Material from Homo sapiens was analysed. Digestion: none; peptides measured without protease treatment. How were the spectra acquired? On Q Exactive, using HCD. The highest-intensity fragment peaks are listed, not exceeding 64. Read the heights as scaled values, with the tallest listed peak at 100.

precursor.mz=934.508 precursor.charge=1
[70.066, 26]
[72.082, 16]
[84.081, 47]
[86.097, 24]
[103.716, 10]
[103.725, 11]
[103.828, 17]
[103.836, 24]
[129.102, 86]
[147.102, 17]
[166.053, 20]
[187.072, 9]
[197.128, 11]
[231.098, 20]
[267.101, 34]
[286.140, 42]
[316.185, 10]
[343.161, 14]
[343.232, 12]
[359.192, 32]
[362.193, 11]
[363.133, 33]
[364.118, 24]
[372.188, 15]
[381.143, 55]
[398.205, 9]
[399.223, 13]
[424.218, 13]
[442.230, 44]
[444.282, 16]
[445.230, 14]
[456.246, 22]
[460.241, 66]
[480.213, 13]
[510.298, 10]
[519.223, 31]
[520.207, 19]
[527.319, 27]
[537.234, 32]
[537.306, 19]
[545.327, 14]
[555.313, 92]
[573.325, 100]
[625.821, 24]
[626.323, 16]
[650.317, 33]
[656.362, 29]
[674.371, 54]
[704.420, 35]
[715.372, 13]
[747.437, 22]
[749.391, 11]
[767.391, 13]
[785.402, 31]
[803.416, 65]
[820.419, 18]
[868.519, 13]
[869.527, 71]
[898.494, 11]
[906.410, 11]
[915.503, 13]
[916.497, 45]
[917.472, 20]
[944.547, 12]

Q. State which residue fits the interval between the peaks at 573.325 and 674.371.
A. The two peaks differ by 101.046; this matches threonine (T), residue mass 101.048.

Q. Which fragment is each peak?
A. y3 +TEL at 362.19; y6 +KTL at 704.42; b2 +TE at 231.10; b3 +K at 359.19; b4 +T at 460.24; b5 +L at 573.33; b6 +T at 674.37; b7 +E at 803.42; b4-H2O at 442.23; b5-H2O at 555.31; b6-H2O at 656.36; b7-H2O at 785.40; a5 at 545.33; prec-H2O at 916.50; internal TLT at 316.19; internal KTL at 343.23; internal KTLT at 444.28; internal TLTE at 445.23; imm(K-NH3) at 84.08; imm(L/I) at 86.10

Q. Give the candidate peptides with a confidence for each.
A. TEKTLTEL
Chance of being right: 99%
Probably co-isolated: GEVIGVNTM(ox), charge 1, m/z 935.45; its peaks: y1 at 166.05; b2 at 187.07; y2 at 267.10; b3 at 286.14; y3 at 381.14; b4 at 399.22; b5 at 456.25; y4 at 480.21; y5 at 537.23; y6 at 650.32; y7 at 749.39